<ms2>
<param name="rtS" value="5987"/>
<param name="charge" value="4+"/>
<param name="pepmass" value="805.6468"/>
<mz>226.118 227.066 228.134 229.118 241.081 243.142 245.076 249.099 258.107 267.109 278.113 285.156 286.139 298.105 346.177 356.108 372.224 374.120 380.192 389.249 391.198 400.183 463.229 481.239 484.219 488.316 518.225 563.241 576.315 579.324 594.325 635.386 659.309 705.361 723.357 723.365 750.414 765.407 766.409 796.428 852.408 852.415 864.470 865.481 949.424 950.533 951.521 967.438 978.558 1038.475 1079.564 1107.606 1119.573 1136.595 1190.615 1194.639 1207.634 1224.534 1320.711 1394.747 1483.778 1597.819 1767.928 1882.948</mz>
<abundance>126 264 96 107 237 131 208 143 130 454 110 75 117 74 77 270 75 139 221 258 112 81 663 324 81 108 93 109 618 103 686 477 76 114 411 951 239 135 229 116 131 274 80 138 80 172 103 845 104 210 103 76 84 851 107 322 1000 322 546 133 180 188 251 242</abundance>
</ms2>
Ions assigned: 227.07 = int(ED-H2O); 228.13 = int(LN); 229.12 = int(DL); 243.14 = int(NK); 245.08 = int(ED); 249.10 = b2-H2O; 258.11 = int(DAA); 267.11 = b2; 278.11 = int(NY); 285.16 = int(GLN); 286.14 = int(LDG); 356.11 = int(EED-H2O); 372.22 = y3-NH3; 374.12 = int(EED); 380.19 = b3; 389.25 = y3; 391.20 = int(LNY); 400.18 = int(DGLN); 463.23 = b4-H2O; 481.24 = b4; 484.22 = b8^2; 488.32 = y4; 576.32 = b5-H2O; 594.33 = b5; 635.39 = y5; 705.36 = b6-H2O; 723.37 = b6; 750.41 = y6; 852.41 = b7; 949.42 = b8-H2O; 950.53 = y8; 967.44 = b8; 1038.48 = b9; 1079.56 = y9; 1119.57 = y10-NH3; 1136.60 = y10; 1190.62 = y11-NH3; 1207.63 = y11; 1224.53 = b11; 1320.71 = y12; 1483.78 = y13; 1597.82 = y14; 1767.93 = y16; 1882.95 = y17
Peptide: HELTIEEDAADLDGLNYLAGETVDFVNKK [secure, 99%]
PTMs: none; Molecular formula: C141H219N35O51; Theoretical neutral mass: 3218.5619 Da; Precursor error: -1.2 ppm; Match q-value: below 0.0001; Protein: Glucose-6-phosphate isomerase (pgi, A0A0B6ARQ1); Location: 336-364; Taxon: Priestia megaterium; Precursor neutral mass: 3218.558 Da; Order taken from the database: H1-E2, A10-D11, G14-L15, T22-V23, N27-K29

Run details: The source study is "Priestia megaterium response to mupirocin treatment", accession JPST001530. Species: Priestia megaterium NBRC 15308 = ATCC 14581. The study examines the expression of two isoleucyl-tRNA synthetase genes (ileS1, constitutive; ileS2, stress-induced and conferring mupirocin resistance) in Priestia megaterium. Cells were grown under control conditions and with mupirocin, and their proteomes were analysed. Sample conditions: strain: NBRC 15308 (ATCC 14581). The proteins had been digested by trypsin. For these measurements the instrument was Q Exactive.